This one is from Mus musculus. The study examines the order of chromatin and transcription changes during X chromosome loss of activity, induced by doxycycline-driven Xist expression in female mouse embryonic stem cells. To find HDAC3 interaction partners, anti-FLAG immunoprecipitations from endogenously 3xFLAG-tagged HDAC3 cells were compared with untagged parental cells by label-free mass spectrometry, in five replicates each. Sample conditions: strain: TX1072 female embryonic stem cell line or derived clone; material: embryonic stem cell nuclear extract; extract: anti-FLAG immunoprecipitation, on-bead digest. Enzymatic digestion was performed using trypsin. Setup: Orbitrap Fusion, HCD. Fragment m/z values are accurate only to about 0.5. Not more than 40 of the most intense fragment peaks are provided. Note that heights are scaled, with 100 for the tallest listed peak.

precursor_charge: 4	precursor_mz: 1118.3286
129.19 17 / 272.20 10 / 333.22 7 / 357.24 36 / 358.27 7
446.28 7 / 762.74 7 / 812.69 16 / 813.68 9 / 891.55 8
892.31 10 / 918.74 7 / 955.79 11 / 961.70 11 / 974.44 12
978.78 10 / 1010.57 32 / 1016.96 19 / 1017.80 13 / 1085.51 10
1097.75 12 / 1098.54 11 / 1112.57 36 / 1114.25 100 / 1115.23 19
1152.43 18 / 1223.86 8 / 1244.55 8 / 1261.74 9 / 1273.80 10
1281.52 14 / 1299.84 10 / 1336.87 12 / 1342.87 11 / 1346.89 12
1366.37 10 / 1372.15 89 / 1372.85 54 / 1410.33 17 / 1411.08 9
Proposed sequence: KLDPAQSASRENLLEEQGSIALRQGQIDDQYQSLLELGEK - 0.90
Modified residues: none; Calculated mass: 4469.2674 Da; Error: +4.0 ppm; Share of listed intensity explained: 49%; Precursor neutral mass: 4469.285 Da
Matched peaks:
333.22 → y3
446.28 → y4
918.74 → y16^2
1281.52 → y23^2
1372.15 → y37^3
357.24 → b3
955.79 → b17^2
1346.89 → b25^2
1411.08 → b26^2
978.78 → b27^3
1261.74 → b34^3
129.19 → y1-H2O
1152.43 → b31^3 or y20^2
1114.25 → precursor-H2O^4
358.27 → b3 13C